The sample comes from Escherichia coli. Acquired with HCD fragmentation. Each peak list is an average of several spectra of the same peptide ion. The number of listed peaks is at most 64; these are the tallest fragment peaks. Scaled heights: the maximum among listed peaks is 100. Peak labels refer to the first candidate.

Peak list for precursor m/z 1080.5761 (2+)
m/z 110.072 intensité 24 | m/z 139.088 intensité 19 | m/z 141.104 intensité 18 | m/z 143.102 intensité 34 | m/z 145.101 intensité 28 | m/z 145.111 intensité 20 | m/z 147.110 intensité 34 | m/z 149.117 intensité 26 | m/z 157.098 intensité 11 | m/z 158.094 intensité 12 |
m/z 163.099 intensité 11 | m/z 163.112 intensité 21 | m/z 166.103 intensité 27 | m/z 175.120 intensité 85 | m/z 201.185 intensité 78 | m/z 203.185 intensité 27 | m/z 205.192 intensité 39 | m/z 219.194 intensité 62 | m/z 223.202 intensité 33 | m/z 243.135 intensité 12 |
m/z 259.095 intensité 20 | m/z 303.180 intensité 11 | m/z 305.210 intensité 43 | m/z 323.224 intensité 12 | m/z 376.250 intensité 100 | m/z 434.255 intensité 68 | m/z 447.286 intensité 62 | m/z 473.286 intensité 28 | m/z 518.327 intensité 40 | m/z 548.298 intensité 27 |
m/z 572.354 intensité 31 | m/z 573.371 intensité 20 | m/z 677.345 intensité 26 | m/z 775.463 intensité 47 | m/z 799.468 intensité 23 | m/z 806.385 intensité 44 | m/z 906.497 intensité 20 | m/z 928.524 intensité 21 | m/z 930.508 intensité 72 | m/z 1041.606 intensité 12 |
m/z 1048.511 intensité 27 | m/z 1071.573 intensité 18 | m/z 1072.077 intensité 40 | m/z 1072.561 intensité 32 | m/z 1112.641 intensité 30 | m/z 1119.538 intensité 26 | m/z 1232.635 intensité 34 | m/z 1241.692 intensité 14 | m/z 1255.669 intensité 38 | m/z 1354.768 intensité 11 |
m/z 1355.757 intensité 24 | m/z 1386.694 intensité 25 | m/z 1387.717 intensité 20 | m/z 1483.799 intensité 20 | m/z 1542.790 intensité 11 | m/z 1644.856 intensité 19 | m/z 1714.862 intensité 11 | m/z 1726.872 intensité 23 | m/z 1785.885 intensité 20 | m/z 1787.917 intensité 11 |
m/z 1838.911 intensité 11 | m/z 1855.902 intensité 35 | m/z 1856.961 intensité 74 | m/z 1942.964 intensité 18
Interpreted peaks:
158.09	y1-NH3
175.12	y1
303.18	y3
305.21	tag ion
434.26	b1
473.29	y5
548.30	b2
572.35	y6
677.35	b3
806.39	b4
928.52	y9
1041.61	y10
1048.51	b6
1071.57	p-H2O²⁺
1072.08	p-NH3²⁺
1072.56	p-NH3²⁺ M+1
1112.64	y11
1119.54	b7
1232.64	b8
1241.69	y12
1354.77	y13
1483.80	y14
1726.87	y16
Interpretation: [+304.2054]-ENEELEALNIEVAVAGR, high, 99%
Formula: C85[13C]7H154N25[15N]O33
Bonds covered: 12 of 16